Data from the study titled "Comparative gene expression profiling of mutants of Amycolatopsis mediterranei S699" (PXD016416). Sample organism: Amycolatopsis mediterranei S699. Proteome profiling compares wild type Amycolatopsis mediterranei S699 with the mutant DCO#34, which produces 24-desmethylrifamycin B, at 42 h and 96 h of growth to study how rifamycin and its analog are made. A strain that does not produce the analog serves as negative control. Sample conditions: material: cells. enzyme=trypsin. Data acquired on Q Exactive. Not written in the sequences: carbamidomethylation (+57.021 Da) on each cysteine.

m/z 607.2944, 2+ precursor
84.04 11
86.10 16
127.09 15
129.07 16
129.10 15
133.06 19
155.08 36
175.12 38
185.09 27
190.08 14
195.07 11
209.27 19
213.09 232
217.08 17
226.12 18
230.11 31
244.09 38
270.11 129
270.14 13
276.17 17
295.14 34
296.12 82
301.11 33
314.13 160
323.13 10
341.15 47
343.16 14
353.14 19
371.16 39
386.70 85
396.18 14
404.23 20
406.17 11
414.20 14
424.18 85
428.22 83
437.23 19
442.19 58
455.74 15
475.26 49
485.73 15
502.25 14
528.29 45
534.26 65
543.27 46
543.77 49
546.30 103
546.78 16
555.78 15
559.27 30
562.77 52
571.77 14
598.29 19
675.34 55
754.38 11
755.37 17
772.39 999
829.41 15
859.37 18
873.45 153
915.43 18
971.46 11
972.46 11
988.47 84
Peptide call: AGPDTPEAAQTR - confident
Modifications: none | Explained intensity: 88%
Ions assigned:
m/z 84.04: E-H2O immonium
m/z 127.09: int GP-CO
m/z 129.07: b(2)
m/z 155.08: int GP
m/z 175.12: y(1)
m/z 185.09: int PD-CO
m/z 213.09: int PD
m/z 217.08: int DT
m/z 226.12: b(3)
m/z 230.11: int QT
m/z 270.11: int GPD
m/z 276.17: y(2)
m/z 296.12: int PDT-H2O
m/z 314.13: int PDT
m/z 323.13: b(4)-H2O
m/z 341.15: b(4)
m/z 371.16: int GPDT
m/z 386.70: y(7)++
m/z 404.23: y(3)
m/z 414.20: a(5)
m/z 424.18: b(5)-H2O
m/z 428.22: y(8)-H2O++
m/z 437.23: y(8)++
m/z 442.19: b(5)
m/z 475.26: y(4)
m/z 485.73: y(9)-H2O++
m/z 528.29: y(5)-H2O
m/z 534.26: y(10)-H2O++
m/z 543.27: y(10)++
m/z 543.77: y(10)++ 13C
m/z 546.30: y(5)
m/z 562.77: y(11)-H2O++
m/z 571.77: y(11)++
m/z 598.29: prec-H2O++
m/z 675.34: y(6)
m/z 754.38: y(7)-H2O
m/z 755.37: y(7)-NH3
m/z 772.39: y(7)
m/z 873.45: y(8)
m/z 988.47: y(9)